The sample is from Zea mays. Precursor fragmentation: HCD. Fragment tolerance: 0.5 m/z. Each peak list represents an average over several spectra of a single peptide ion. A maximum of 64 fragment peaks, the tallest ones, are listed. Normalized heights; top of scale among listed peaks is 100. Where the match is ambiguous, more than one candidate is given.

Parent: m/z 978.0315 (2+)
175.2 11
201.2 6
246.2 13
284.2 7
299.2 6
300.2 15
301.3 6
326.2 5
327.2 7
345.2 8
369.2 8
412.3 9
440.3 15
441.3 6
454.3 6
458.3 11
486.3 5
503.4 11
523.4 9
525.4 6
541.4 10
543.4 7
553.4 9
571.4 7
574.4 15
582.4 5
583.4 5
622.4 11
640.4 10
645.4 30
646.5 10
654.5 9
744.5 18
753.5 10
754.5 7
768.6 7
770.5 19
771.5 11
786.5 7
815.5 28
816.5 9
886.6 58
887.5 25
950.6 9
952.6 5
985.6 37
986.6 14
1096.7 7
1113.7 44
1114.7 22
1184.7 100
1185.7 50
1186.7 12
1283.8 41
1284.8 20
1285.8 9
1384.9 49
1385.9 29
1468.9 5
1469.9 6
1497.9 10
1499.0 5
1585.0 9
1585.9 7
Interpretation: IEGASLTVAQVAAVAAAGEAR, probability 99%
Modifications: none
Cleavages seen: 16 of 20
Fragment matches: [(175.2, "y1"), (246.2, "y2"), (300.2, "b3"), (440.3, "b5-18"), (441.3, "b5-18 isotope"), (458.3, "b5"), (486.3, "y5-17"), (503.4, "y5"), (543.4, "a6"), (553.4, "b6-18"), (571.4, "b6"), (574.4, "y6"), (645.4, "y7"), (646.5, "y7 isotope"), (654.5, "b7-18"), (744.5, "y8"), (753.5, "b8-18"), (771.5, "b8"), (815.5, "y9"), (816.5, "y9 isotope"), (886.6, "y10"), (887.5, "y10 isotope"), (952.6, "b10-18"), (985.6, "y11"), (986.6, "y11 isotope"), (1096.7, "y12-17"), (1113.7, "y12"), (1114.7, "y12 isotope"), (1184.7, "y13"), (1185.7, "y13 isotope"), (1283.8, "y14"), (1284.8, "y14 isotope"), (1384.9, "y15"), (1385.9, "y15 isotope"), (1497.9, "y16"), (1499.0, "y16 isotope"), (1585.0, "y17"), (1585.9, "y17 isotope")]